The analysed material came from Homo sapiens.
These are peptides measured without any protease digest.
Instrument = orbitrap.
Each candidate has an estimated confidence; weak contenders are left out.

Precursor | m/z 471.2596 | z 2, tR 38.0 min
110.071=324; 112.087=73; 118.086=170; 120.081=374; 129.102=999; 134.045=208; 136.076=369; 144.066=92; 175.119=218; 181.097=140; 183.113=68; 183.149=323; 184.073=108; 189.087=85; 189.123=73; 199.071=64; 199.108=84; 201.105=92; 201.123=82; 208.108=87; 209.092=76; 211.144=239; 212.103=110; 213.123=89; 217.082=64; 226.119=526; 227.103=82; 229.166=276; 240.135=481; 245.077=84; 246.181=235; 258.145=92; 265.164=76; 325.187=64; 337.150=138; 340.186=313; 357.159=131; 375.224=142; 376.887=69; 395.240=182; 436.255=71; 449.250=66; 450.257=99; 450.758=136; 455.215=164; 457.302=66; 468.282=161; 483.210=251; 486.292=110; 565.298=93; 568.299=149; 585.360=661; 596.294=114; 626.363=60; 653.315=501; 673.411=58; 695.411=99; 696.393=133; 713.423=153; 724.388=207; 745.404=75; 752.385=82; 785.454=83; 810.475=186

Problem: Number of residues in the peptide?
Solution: 8 residues long.

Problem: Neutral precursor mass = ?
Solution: In daltons, 940.505, from (m/z − 1.00728) × 2.

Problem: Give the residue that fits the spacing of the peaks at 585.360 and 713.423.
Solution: Observed 128.063, residue mass 128.059, matched to glutamine (Q).

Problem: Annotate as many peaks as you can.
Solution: 118.086 -> y_1, 201.105 -> a_2, 246.181 -> y_2, 357.159 -> b_3, 375.224 -> y_3, 585.360 -> y_5, 695.411 -> y_6-H2O, 696.393 -> y_6-NH3, 713.423 -> y_6, 810.475 -> y_7

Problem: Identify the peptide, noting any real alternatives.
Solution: MPQPIEKV (prob. 99%)